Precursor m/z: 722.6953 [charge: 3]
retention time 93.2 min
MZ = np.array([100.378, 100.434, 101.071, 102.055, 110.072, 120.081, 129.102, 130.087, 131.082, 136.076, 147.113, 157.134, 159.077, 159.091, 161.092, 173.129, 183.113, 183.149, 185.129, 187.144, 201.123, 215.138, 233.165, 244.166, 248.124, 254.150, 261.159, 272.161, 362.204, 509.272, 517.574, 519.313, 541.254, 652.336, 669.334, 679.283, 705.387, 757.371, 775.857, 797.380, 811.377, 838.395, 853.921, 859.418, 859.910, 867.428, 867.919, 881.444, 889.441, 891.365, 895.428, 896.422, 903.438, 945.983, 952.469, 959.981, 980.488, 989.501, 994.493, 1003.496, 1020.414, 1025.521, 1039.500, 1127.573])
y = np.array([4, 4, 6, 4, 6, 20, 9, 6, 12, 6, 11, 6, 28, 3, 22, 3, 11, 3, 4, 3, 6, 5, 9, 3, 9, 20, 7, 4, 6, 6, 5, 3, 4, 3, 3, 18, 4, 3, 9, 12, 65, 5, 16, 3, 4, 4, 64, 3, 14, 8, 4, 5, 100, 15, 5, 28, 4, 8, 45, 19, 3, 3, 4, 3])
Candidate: FMERDPDELRFNAIALSAA (secure)
Formula: C95H148N26O30S
Calculated monoisotopic mass: 2165.0575 Da
Precursor mass error: +3.0 ppm
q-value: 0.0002
Order taken from the database: F1-D5, P6-D7, L9-N12
Peak labels:
161.092,y2
248.124,y3
679.283,b5
891.365,b7
1020.414,b8
775.857,b12^2
811.377,b13^2
867.919,b14^2
903.438,b15^2
959.981,b16^2
1003.496,b17^2
994.493,b17-H2O^2
131.082,int(SA-CO)
157.134,int(AI-CO)
159.077,int(SA)
173.129,int(LS-CO)
183.113,int(LS-H2O)
185.129,int(AI)
201.123,int(LS)
254.150,int(ALS-H2O)
272.161,int(ALS)
102.055,imm(E)
120.081,imm(F)

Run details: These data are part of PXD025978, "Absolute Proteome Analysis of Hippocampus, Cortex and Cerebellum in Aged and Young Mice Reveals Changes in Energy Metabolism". The biological material was derived from Mus musculus. Conditions of this sample: strain: C57BL/10J; extract: SDS lysate, MED FASP LysC and trypsin digest. Peptides were produced with trypsin as the protease. Spectra from Q Exactive HF, fragmentation method HCD.